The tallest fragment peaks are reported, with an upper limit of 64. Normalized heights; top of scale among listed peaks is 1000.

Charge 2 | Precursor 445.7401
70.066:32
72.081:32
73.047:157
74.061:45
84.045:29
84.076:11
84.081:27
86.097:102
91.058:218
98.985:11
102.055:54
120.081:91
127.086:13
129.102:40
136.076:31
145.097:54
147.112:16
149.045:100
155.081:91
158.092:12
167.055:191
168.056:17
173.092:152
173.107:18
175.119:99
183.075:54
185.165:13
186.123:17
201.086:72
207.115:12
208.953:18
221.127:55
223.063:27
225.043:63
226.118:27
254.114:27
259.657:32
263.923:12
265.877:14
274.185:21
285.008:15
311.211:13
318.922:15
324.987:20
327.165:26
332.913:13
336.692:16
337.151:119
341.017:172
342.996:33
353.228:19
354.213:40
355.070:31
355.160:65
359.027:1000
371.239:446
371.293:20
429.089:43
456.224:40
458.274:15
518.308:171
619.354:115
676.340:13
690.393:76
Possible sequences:
#1 EAATFPVR (99%)
Modifications: none
Formula: C40H63N11O12
Explained intensity: 37%
Bonds covered: 6 of 7
From protein: Aldehyde dehydrogenase (BATR1942_01265, A0ABM5LTM7)
Protein positions: 115-122
Taxon: Bacillus atrophaeus
Order taken from the database: E1-A2
Peak identities: y1 = 175.119, y2 = 274.185, y3 = 371.239, y4 = 518.308, y4²⁺ = 259.657, y5 = 619.354, y6 = 690.393, b2 = 201.086, y1-NH3 = 158.092, y3-H2O = 353.228, y3-NH3 = 354.213, y6-H2O²⁺ = 336.692, b2-H2O = 183.075, b3-H2O = 254.114, b4-H2O = 355.160, a1 = 102.055, a2 = 173.092, imm(P) = 70.066, imm(V) = 72.081, imm(T) = 74.061, imm(E-H2O) = 84.045, imm(F) = 120.081

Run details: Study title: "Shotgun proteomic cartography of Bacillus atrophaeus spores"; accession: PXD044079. Species sampled: Bacillus atrophaeus ATCC 9372. Sample conditions: strain: ATCC 9372; material: spores; extract: SDS-PAGE single band, trypsin digest. Protein digestion was performed with trypsin. The experiment used Q Exactive HF as its mass spectrometer.